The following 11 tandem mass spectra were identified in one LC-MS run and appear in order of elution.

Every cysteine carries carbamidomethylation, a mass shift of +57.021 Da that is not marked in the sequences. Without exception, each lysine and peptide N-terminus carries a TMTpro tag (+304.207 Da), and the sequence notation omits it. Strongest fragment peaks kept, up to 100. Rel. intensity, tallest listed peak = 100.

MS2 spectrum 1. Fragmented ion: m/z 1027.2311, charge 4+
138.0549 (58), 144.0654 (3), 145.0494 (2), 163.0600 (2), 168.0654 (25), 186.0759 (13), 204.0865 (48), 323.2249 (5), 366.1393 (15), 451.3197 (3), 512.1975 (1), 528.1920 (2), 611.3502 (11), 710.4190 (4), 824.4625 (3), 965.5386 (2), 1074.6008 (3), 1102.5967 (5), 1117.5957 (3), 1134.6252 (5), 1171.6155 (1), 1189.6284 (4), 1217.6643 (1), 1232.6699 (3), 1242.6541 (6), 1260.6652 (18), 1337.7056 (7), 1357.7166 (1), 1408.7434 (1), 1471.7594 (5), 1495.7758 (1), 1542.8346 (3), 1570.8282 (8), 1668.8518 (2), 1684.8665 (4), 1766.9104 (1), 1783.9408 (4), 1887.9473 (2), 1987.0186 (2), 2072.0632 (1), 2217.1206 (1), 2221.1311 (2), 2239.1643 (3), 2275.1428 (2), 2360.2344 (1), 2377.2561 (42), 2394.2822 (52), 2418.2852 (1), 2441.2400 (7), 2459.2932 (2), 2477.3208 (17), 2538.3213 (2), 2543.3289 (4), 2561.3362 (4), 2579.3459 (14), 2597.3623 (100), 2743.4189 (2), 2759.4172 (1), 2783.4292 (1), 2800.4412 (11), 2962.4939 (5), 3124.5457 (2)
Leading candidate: LNQASFHSAPNVNVCK carrying about 1712 Da of N-glycan of unsettled composition
Certainty: 90%
Other contenders: none
Fragment ions: {"y1": 451.3197, "y2": 611.3502, "y3": 710.4190, "y4": 824.4625, "y7": 1134.6252, "b6": 965.5386, "b7": 1102.5967, "b8": 1189.6284, "b9": 1260.6652, "b10": 1357.7166, "b11": 1471.7594, "b12": 1570.8282, "b13": 1684.8665, "b14": 1783.9408, "y7-NH3": 1117.5957, "b8-H2O": 1171.6155, "b9-H2O": 1242.6541, "b14-NH3": 1766.9104, "a7": 1074.6008, "a9": 1232.6699, "a12": 1542.8346, "oxonium HexNAc fragment": 138.0549, "oxonium HexNAc fragment": 144.0654, "oxonium HexNAc-2H2O": 168.0654, "oxonium HexNAc-H2O": 186.0759, "oxonium HexNAc": 204.0865, "oxonium HexHexNAc": 366.1393, "oxonium HexHexNAcFuc": 512.1975, "oxonium Hex2HexNAc": 528.1920, "Y0": 2394.2822, "Y1": 2597.3623, "Y1+Fuc": 2743.4189, "Y2": 2800.4412, "Y3": 2962.4939, "Y4": 3124.5457}

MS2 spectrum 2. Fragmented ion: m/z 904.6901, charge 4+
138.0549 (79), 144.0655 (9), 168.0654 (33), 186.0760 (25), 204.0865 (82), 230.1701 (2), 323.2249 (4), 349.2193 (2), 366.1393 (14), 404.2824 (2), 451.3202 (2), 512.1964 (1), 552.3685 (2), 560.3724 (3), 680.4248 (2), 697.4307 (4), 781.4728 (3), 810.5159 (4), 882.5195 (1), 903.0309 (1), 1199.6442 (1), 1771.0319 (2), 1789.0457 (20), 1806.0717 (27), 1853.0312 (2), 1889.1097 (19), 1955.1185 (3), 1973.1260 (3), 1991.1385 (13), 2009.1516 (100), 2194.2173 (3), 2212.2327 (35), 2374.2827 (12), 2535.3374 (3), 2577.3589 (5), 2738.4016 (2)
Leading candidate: VGVHIN(HexNAc5Hex4Fuc1)TTQTK
Certainty: 90%
Other contenders: none
Precursor mass error: -0.1 ppm | Matched intensity: 84% | Order taken from the database: G2-V3
Fragment ions: {"y1": 451.3202, "y2": 552.3685, "y3": 680.4248, "y4": 781.4728, "y5": 882.5195, "b1": 404.2824, "b3": 560.3724, "b4": 697.4307, "b4(2+)": 349.2193, "b5": 810.5159, "oxonium HexNAc fragment": 138.0549, "oxonium HexNAc fragment": 144.0655, "oxonium HexNAc-2H2O": 168.0654, "oxonium HexNAc-H2O": 186.0760, "oxonium HexNAc": 204.0865, "oxonium HexHexNAc": 366.1393, "oxonium HexHexNAcFuc": 512.1964, "Y0": 1806.0717, "Y1": 2009.1516, "Y2": 2212.2327, "Y3": 2374.2827}

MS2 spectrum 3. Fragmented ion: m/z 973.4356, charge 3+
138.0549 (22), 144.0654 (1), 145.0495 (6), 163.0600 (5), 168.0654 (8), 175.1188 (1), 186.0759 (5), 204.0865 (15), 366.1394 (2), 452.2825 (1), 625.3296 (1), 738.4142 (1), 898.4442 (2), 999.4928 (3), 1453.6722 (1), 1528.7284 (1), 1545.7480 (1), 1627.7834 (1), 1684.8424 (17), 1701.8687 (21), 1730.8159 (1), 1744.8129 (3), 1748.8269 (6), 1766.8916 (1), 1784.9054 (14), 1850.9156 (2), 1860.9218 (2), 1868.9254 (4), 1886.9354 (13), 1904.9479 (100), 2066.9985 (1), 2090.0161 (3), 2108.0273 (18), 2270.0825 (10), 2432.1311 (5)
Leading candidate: FN(HexNAc2Hex5)HTCLTFTTR
Certainty: 90%
Other contenders: none
Precursor mass error: -0.3 ppm | Matched intensity: 72% | Order taken from the database: N2-H3, T7-T10
Fragment ions: {"y1": 175.1188, "y5": 625.3296, "y6": 738.4142, "y7": 898.4442, "y8": 999.4928, "b1": 452.2825, "oxonium HexNAc fragment": 138.0549, "oxonium HexNAc fragment": 144.0654, "oxonium HexNAc-2H2O": 168.0654, "oxonium HexNAc-H2O": 186.0759, "oxonium HexNAc": 204.0865, "oxonium HexHexNAc": 366.1394, "Y0": 1701.8687, "Y1": 1904.9479, "Y2": 2108.0273, "Y3": 2270.0825, "Y4": 2432.1311}

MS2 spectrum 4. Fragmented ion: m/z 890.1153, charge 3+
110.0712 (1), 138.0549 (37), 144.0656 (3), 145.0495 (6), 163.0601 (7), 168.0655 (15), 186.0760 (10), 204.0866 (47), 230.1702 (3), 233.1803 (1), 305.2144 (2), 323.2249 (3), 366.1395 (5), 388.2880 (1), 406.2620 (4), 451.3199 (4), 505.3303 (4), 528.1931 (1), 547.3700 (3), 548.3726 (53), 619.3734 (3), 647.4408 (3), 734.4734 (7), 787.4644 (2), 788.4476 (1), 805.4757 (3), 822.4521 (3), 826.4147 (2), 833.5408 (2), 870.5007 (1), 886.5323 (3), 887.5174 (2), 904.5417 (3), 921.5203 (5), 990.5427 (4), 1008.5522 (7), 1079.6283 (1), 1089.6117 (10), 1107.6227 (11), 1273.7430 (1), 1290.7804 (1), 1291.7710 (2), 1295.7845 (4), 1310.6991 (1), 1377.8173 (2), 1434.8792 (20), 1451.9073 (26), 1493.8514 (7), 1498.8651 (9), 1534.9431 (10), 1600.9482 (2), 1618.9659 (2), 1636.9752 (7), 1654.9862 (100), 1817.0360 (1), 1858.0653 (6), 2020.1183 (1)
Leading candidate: TVN(HexNAc2Hex5)VSVPK
Certainty: 90%
Other contenders: none
Precursor mass error: +0.3 ppm | Matched intensity: 72% | Order taken from the database: none
Fragment ions: {"y1": 451.3199, "y2": 548.3726, "y3": 647.4408, "y4": 734.4734, "y5": 833.5408, "b1": 406.2620, "b2": 505.3303, "b3": 619.3734, "b5": 805.4757, "b6": 904.5417, "b5-H2O": 787.4644, "b5-NH3": 788.4476, "b6-H2O": 886.5323, "b6-NH3": 887.5174, "oxonium HexNAc fragment": 138.0549, "oxonium HexNAc fragment": 144.0656, "oxonium HexNAc-2H2O": 168.0655, "oxonium HexNAc-H2O": 186.0760, "oxonium HexNAc": 204.0866, "oxonium HexHexNAc": 366.1395, "oxonium Hex2HexNAc": 528.1931, "Y0": 1451.9073, "Y1": 1654.9862, "Y2": 1858.0653, "Y3": 2020.1183, "intact tag": 305.2144}

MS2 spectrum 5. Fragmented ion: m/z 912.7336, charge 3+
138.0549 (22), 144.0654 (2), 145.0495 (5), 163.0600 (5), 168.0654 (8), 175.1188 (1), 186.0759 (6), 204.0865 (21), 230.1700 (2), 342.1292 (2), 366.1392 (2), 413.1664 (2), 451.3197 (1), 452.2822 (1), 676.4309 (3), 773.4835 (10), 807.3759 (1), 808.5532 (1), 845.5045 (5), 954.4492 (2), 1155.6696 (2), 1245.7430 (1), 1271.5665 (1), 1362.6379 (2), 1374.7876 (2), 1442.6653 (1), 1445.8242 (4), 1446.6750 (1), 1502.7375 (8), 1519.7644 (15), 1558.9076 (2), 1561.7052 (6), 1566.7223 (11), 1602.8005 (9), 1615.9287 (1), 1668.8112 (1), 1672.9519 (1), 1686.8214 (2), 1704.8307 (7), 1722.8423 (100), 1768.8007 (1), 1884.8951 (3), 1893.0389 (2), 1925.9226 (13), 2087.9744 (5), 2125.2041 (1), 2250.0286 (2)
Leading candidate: FN(HexNAc2Hex5)FTNCASVR
Certainty: 90%
Other contenders: none
Precursor mass error: -0.5 ppm | Matched intensity: 66% | Order taken from the database: T4-V9
Fragment ions: {"y1": 175.1188, "y7": 807.3759, "y8": 954.4492, "b1": 452.2822, "oxonium HexNAc fragment": 138.0549, "oxonium HexNAc fragment": 144.0654, "oxonium HexNAc-2H2O": 168.0654, "oxonium HexNAc-H2O": 186.0759, "oxonium HexNAc": 204.0865, "oxonium HexHexNAc": 366.1392, "Y0": 1519.7644, "Y1": 1722.8423, "Y2": 1925.9226, "Y3": 2087.9744, "Y4": 2250.0286}

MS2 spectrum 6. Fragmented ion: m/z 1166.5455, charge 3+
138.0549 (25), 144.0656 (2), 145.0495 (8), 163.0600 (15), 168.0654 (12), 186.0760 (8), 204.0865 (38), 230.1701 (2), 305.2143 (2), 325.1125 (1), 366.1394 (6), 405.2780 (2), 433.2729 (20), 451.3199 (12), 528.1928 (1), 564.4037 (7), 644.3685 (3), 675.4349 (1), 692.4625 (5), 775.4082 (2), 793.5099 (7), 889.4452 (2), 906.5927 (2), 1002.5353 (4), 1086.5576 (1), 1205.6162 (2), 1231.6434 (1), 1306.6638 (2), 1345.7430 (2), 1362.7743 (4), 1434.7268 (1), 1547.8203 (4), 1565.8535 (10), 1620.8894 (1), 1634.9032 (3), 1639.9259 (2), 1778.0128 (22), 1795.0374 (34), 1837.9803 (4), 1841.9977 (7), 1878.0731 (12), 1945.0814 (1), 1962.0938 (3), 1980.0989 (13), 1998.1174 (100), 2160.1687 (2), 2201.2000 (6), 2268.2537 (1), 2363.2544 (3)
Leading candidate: QPNMN(HexNAc2Hex8)LTQLK
Certainty: 90%
Other contenders: none
Precursor mass error: +0.4 ppm | Matched intensity: 73% | Order taken from the database: P2-N3
Fragment ions: {"y1": 451.3199, "y2": 564.4037, "y3": 692.4625, "y4": 793.5099, "y5": 906.5927, "y9": 1362.7743, "b1": 433.2729, "b3": 644.3685, "b4": 775.4082, "b5": 889.4452, "b6": 1002.5353, "b8": 1231.6434, "y3-NH3": 675.4349, "y9-NH3": 1345.7430, "b7-NH3": 1086.5576, "a1": 405.2780, "oxonium HexNAc fragment": 138.0549, "oxonium HexNAc fragment": 144.0656, "oxonium HexNAc-2H2O": 168.0654, "oxonium HexNAc-H2O": 186.0760, "oxonium HexNAc": 204.0865, "oxonium HexHexNAc": 366.1394, "oxonium Hex2HexNAc": 528.1928, "Y0": 1795.0374, "Y1": 1998.1174, "Y2": 2201.2000, "Y3": 2363.2544, "intact tag": 305.2143}

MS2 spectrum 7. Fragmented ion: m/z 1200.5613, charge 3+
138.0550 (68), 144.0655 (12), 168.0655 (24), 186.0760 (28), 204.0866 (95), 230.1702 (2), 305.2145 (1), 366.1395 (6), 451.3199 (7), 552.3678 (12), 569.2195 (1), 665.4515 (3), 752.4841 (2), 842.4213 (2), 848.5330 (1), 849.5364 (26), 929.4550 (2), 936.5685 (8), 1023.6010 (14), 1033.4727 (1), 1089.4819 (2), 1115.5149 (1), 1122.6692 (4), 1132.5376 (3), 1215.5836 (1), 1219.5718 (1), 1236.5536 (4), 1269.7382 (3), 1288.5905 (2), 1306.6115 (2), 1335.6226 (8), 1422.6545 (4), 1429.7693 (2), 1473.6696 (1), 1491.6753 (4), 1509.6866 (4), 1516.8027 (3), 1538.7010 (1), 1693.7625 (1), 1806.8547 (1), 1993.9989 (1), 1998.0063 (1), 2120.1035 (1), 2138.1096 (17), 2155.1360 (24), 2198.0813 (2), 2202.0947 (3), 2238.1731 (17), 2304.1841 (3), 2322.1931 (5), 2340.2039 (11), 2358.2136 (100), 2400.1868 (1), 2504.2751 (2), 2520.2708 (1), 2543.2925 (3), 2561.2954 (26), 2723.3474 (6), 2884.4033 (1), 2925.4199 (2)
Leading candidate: GN(HexNAc4Hex3Fuc1)YSCFVSSPSITK
Certainty: 90%
Other contenders: none
Precursor mass error: +0.2 ppm | Matched intensity: 82% | Order taken from the database: G1-Y3
Fragment ions: {"y1": 451.3199, "y2": 552.3678, "y3": 665.4515, "y4": 752.4841, "y5": 849.5364, "y6": 936.5685, "y7": 1023.6010, "y8": 1122.6692, "y9": 1269.7382, "y10": 1429.7693, "y11": 1516.8027, "b6": 1033.4727, "b7": 1132.5376, "b8": 1219.5718, "b9": 1306.6115, "b7-NH3": 1115.5149, "b9-H2O": 1288.5905, "b11-NH3": 1473.6696, "oxonium HexNAc fragment": 138.0550, "oxonium HexNAc fragment": 144.0655, "oxonium HexNAc-2H2O": 168.0655, "oxonium HexNAc-H2O": 186.0760, "oxonium HexNAc": 204.0866, "oxonium HexHexNAc": 366.1395, "Y0": 2155.1360, "Y1": 2358.2136, "Y1+Fuc": 2504.2751, "Y2": 2561.2954, "Y3": 2723.3474, "intact tag": 305.2145}

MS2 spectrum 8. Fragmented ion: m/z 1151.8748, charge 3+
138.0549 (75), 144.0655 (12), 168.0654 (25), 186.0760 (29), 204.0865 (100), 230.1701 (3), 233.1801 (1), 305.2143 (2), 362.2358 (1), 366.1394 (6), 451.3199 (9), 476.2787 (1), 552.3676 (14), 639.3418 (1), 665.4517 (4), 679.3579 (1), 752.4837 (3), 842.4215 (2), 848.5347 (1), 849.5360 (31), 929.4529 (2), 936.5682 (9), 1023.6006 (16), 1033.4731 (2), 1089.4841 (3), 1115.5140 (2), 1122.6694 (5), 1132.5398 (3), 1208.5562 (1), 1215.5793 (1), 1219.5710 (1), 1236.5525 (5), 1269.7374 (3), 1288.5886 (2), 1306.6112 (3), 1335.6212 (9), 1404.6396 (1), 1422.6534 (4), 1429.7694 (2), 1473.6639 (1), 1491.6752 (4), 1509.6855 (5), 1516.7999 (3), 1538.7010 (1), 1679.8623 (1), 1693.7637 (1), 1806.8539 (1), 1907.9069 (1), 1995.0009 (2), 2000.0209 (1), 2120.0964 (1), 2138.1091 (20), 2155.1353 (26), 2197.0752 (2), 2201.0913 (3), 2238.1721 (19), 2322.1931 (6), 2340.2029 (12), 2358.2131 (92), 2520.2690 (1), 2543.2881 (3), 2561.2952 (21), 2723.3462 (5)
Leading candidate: GN(HexNAc4Hex3)YSCFVSSPSITK
Certainty: 90%
Other contenders: none
Precursor mass error: -0.3 ppm | Matched intensity: 81% | Order taken from the database: none
Fragment ions: {"y1": 451.3199, "y2": 552.3676, "y3": 665.4517, "y4": 752.4837, "y5": 849.5360, "y6": 936.5682, "y7": 1023.6006, "y8": 1122.6694, "y9": 1269.7374, "y10": 1429.7694, "y11": 1516.7999, "y12": 1679.8623, "b1": 362.2358, "b2": 476.2787, "b3": 639.3418, "b6": 1033.4731, "b7": 1132.5398, "b8": 1219.5710, "b9": 1306.6112, "b7-NH3": 1115.5140, "b9-H2O": 1288.5886, "b11-NH3": 1473.6639, "oxonium HexNAc fragment": 138.0549, "oxonium HexNAc fragment": 144.0655, "oxonium HexNAc-2H2O": 168.0654, "oxonium HexNAc-H2O": 186.0760, "oxonium HexNAc": 204.0865, "oxonium HexHexNAc": 366.1394, "Y0": 2155.1353, "Y1": 2358.2131, "Y2": 2561.2952, "Y3": 2723.3462, "intact tag": 305.2143}

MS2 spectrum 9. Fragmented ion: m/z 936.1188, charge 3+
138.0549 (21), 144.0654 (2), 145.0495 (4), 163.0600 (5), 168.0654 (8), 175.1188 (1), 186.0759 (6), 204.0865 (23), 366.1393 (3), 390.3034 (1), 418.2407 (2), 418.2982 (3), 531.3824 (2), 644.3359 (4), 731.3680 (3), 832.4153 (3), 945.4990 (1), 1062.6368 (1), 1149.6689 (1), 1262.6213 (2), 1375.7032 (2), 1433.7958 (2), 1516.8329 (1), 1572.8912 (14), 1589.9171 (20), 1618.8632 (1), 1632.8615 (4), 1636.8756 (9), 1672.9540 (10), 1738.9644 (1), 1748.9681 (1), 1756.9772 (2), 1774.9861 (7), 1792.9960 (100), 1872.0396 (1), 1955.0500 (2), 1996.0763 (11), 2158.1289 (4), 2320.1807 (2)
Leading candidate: LLN(HexNAc2Hex5)LTSPEATAR
Certainty: 90%
Other contenders: none
Precursor mass error: +0.3 ppm | Matched intensity: 75% | Order taken from the database: P7-E8, A9-A11
Fragment ions: {"y1": 175.1188, "y4": 418.2407, "y6": 644.3359, "y7": 731.3680, "y8": 832.4153, "y9": 945.4990, "b1": 418.2982, "b2": 531.3824, "a1": 390.3034, "oxonium HexNAc fragment": 138.0549, "oxonium HexNAc fragment": 144.0654, "oxonium HexNAc-2H2O": 168.0654, "oxonium HexNAc-H2O": 186.0759, "oxonium HexNAc": 204.0865, "oxonium HexHexNAc": 366.1393, "Y0": 1589.9171, "Y1": 1792.9960, "Y2": 1996.0763, "Y3": 2158.1289, "Y4": 2320.1807}

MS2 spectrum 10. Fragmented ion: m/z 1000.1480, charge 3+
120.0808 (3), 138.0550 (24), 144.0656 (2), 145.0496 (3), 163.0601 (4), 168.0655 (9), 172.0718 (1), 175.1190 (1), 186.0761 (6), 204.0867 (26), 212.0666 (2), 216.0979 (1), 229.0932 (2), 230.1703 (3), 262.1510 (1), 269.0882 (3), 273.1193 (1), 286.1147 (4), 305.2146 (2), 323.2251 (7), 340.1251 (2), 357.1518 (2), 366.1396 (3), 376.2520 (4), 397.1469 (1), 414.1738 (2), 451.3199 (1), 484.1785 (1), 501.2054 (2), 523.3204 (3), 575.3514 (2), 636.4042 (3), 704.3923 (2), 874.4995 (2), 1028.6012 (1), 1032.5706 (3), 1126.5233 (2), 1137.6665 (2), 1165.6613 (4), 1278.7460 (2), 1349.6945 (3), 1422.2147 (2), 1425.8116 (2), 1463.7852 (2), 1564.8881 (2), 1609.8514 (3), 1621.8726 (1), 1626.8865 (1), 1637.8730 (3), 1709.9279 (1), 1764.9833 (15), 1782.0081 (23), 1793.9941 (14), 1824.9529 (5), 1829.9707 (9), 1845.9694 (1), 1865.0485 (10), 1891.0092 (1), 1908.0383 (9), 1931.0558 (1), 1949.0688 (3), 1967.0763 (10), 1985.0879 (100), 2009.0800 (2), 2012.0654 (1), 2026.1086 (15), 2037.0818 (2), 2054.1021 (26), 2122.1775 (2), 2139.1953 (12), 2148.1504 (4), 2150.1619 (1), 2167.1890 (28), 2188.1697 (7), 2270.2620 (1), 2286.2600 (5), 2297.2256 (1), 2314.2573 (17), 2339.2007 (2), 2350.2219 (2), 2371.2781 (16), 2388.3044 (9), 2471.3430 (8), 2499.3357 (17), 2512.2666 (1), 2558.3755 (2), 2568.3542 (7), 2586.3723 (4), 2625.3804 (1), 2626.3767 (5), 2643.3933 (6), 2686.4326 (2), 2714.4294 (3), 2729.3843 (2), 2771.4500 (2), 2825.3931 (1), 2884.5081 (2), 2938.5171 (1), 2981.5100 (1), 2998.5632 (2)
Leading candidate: AFIN(HexNAc2Hex5)GTGLETVISR
Certainty: 90%
Other contenders: none
Precursor mass error: -0.5 ppm | Matched intensity: 39% | Order taken from the database: G5-T6, G7-L8, T10-I12
Fragment ions: {"y1": 175.1190, "y2": 262.1510, "y5": 575.3514, "y6": 704.3923, "y8": 874.4995, "y10": 1032.5706, "b1": 376.2520, "b2": 523.3204, "b3": 636.4042, "oxonium HexNAc fragment": 138.0550, "oxonium HexNAc fragment": 144.0656, "oxonium HexNAc-2H2O": 168.0655, "oxonium HexNAc-H2O": 186.0761, "oxonium HexNAc": 204.0867, "oxonium HexHexNAc": 366.1396, "Y0": 1782.0081, "Y1": 1985.0879, "Y2": 2188.1697, "Y3": 2350.2219, "Y4": 2512.2666, "int(GTG)": 216.0979, "int(NGT)": 273.1193, "imm. F": 120.0808, "intact tag": 305.2146}

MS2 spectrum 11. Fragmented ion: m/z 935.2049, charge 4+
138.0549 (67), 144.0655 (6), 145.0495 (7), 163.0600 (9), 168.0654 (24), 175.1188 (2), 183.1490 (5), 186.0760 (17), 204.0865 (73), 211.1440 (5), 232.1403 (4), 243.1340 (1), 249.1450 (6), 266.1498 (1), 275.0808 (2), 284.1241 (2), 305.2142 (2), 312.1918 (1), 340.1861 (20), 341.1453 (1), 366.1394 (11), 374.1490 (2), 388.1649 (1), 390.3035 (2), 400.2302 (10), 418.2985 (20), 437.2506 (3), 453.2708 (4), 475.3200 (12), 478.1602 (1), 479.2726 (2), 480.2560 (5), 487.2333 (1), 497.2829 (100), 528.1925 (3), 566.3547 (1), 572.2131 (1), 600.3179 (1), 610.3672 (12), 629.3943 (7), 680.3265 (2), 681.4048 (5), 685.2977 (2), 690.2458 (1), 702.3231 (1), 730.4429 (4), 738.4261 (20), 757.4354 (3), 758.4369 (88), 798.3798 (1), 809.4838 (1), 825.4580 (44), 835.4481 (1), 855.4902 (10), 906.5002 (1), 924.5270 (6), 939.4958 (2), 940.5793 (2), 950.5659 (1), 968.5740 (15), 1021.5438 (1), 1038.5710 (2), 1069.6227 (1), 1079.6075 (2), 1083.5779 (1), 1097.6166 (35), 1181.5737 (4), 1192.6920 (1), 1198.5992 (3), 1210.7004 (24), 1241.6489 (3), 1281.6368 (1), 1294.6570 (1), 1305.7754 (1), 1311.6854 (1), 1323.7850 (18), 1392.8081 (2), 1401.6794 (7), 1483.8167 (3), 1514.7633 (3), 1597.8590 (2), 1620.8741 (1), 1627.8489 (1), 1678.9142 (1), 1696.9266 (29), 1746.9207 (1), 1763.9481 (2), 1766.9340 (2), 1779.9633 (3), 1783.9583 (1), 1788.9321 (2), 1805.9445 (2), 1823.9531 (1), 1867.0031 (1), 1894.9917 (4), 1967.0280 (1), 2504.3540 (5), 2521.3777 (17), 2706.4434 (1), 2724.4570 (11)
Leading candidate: IGPGEPLELLCN(HexNAc2Hex5)VSGALPPAGR
Certainty: 90%
Other contenders: none
Precursor mass error: -0.5 ppm | Matched intensity: 91% | Order taken from the database: P3-G4, P19-A20
Fragment ions: {"y1": 175.1188, "y2": 232.1403, "y4": 400.2302, "y5": 497.2829, "y5(2+)": 249.1450, "y6": 610.3672, "y7": 681.4048, "y8": 738.4261, "y9": 825.4580, "y10": 924.5270, "y11": 1038.5710, "y12": 1198.5992, "y13": 1311.6854, "y17": 1763.9481, "b1": 418.2985, "b2": 475.3200, "b4": 629.3943, "b5": 758.4369, "b6": 855.4902, "b7": 968.5740, "b8": 1097.6166, "b9": 1210.7004, "b10": 1323.7850, "b11": 1483.8167, "b12": 1597.8590, "b13": 1696.9266, "b14": 1783.9583, "y5-NH3": 480.2560, "y11-NH3": 1021.5438, "y12-NH3": 1181.5737, "y13-NH3": 1294.6570, "y17-NH3": 1746.9207, "b7-H2O": 950.5659, "b8-H2O": 1079.6075, "b9-H2O": 1192.6920, "b10-H2O": 1305.7754, "b13-H2O": 1678.9142, "b14-NH3": 1766.9340, "b15-NH3": 1823.9531, "b16-NH3": 1894.9917, "a1": 390.3035, "a5": 730.4429, "a7": 940.5793, "a8": 1069.6227, "oxonium HexNAc fragment": 138.0549, "oxonium HexNAc fragment": 144.0655, "oxonium HexNAc-2H2O": 168.0654, "oxonium HexNAc-H2O": 186.0760, "oxonium HexNAc": 204.0865, "oxonium HexHexNAc": 366.1394, "oxonium Hex2HexNAc": 528.1925, "Y0": 2521.3777, "Y1": 2724.4570, "int(PL-CO)": 183.1490, "int(PL)": 211.1440, "int(LE)": 243.1340, "int(PPA)": 266.1498, "int(CN)": 275.0808, "int(PGE)": 284.1241, "int(EPL)": 340.1861, "int(GPGE)": 341.1453, "int(CNV)": 374.1490, "int(LCN)": 388.1649, "int(PLEL)": 453.2708, "int(LCNV)": 487.2333, "int(PLELL)": 566.3547, "intact tag": 305.2142}

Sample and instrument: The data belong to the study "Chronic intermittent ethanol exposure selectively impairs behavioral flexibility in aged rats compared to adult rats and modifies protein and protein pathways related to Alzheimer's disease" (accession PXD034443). Source species: Rattus norvegicus. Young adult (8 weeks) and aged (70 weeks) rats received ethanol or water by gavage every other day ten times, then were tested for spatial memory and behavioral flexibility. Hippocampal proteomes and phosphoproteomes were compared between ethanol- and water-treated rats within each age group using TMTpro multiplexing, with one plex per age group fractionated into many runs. Sample details: material: hippocampus; time: young adult (8 weeks old at start); tmt mix: ethanol gavage and water gavage rats; fraction: 7. enzyme=trypsin. The experiment used Q Exactive HF as its mass spectrometer.